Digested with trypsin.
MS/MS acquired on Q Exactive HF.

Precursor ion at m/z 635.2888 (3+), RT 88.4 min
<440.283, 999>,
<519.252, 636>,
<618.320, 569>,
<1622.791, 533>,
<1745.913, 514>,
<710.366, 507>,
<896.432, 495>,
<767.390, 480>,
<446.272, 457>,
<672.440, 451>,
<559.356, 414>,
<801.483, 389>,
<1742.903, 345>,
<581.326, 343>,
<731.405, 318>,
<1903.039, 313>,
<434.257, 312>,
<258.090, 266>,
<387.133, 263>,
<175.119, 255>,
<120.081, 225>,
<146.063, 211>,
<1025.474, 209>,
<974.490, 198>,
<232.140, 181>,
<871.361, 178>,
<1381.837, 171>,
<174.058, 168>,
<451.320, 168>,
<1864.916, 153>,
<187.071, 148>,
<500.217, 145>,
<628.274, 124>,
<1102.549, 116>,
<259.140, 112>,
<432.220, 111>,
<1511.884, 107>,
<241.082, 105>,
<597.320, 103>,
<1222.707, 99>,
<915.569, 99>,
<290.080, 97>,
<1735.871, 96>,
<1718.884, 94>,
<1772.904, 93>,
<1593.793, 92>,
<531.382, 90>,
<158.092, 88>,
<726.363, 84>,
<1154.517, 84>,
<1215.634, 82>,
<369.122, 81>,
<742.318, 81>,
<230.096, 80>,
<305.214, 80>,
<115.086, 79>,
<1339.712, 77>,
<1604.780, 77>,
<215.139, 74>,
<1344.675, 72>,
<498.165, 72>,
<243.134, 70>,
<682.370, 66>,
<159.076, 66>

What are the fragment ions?
y1 175.119
y2 232.140
y4 432.220
y5 519.252
y6 618.320
y7 731.405
y9 974.490
y10 1102.549
y11 1215.634
y12 1344.675
b1 174.058
y1-NH3 158.092
a1 146.063
int(EPC[Carbamidomethyl]-H2O) 369.122
int(EPC[Carbamidomethyl]) 387.133
int(PC[Carbamidomethyl]EL) 500.217
int(PC[Carbamidomethyl]ELQ) 628.274
int(PC[Carbamidomethyl]ELQN) 742.318

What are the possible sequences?
[Acetyl]-MEPC[Carbamidomethyl]ELQNELVSAEGR [0.99]

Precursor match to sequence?
Calculated m/z 635.2890 implies an error of -0.3 ppm.

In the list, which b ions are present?
b1.

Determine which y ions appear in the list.
y1, y2, y4, y5, y6, y7, y9, y10, y11 and y12.

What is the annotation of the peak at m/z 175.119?
m/z 175.119, ion y1, the last residue (R), charge 1+.